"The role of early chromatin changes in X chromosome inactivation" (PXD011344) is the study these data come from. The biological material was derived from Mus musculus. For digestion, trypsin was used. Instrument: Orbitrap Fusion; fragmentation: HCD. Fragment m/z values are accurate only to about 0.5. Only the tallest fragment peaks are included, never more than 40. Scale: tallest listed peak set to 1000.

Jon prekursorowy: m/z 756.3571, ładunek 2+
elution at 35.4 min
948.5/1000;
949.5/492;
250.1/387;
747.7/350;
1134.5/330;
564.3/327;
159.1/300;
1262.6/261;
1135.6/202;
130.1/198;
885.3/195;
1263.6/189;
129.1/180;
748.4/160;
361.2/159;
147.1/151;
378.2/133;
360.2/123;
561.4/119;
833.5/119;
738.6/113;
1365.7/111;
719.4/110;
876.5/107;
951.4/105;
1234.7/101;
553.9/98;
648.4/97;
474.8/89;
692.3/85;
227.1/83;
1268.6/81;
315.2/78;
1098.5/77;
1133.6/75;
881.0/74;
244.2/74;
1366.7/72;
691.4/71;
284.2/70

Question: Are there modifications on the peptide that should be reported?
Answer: No, none to report.

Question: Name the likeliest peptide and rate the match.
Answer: SRGLFSANDWQCK
Conf.: almost certain

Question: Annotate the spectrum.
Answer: 948.5 [b9] | 949.5 [b9 13C] | 250.1 [y2] | 747.7 [precursor-18^2+] | 1134.5 [b10] | 564.3 [y4] | 159.1 [W immonium] | 1262.6 [b11] | 1135.6 [b10 13C] | 130.1 [y1-17] | 1263.6 [b11 13C] | 129.1 [y1-18] | 361.2 [y3-17] | 147.1 [y1] | 378.2 [y3] | 360.2 [y3-18] | 561.4 [b5] | 833.5 [b8] | 1365.7 [b12] | 719.4 [b7] | 951.4 [y8] | 648.4 [b6] | 474.8 [b9^2+] | 227.1 [b2-17] | 1268.6 [y11] | 1098.5 [y9] | 244.2 [b2] | 1366.7 [b12 13C] | 691.4 [a7] | 284.2 [b3-17]

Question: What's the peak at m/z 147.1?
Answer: What appears at m/z 147.1 is y1, namely the last residue (K), charge 1+.